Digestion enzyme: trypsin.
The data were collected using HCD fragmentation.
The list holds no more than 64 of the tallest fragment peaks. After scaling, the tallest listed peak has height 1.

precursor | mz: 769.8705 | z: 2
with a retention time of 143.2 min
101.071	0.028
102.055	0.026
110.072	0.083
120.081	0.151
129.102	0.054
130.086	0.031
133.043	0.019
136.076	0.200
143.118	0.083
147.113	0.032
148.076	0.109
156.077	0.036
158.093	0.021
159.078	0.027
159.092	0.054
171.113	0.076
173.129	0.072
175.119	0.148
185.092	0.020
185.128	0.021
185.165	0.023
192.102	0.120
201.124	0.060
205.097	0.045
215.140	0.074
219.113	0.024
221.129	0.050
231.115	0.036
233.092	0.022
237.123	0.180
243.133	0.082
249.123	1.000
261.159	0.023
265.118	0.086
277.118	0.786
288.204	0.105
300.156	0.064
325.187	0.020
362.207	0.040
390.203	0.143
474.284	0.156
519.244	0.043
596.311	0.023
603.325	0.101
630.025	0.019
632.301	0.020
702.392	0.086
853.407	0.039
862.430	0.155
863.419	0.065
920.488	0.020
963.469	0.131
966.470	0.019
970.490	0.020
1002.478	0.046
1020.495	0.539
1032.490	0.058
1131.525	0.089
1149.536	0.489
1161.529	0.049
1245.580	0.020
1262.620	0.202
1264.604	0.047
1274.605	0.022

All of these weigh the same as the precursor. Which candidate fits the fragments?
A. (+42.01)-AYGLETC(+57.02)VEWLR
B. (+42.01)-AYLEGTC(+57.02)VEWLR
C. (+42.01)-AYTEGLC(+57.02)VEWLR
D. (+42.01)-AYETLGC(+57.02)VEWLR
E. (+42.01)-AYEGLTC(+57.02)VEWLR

B, namely (+42.01)-AYLEGTC(+57.02)VEWLR.

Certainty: 0.99
Annotation: immonium E = 102.055 | immonium C(cam) = 133.043 | immonium Y = 136.076 | y1-NH3 = 158.093 | int. GT = 159.078 | immonium W = 159.092 | y1 = 175.119 | int. LE-CO = 215.140 | int. LE = 243.133 | a2 = 249.123 | b2 = 277.118 | y2 = 288.204 | int. LEG = 300.156 | a3 = 362.207 | b3 = 390.203 | y3 = 474.284 | b4 = 519.244 | y4 = 603.325 | y5 = 702.392 | y6 = 862.430 | y7 = 963.469 | y8-H2O = 1002.478 | y8 = 1020.495 | y9-H2O = 1131.525 | y9 = 1149.536 | y10-NH3 = 1245.580 | y10 = 1262.620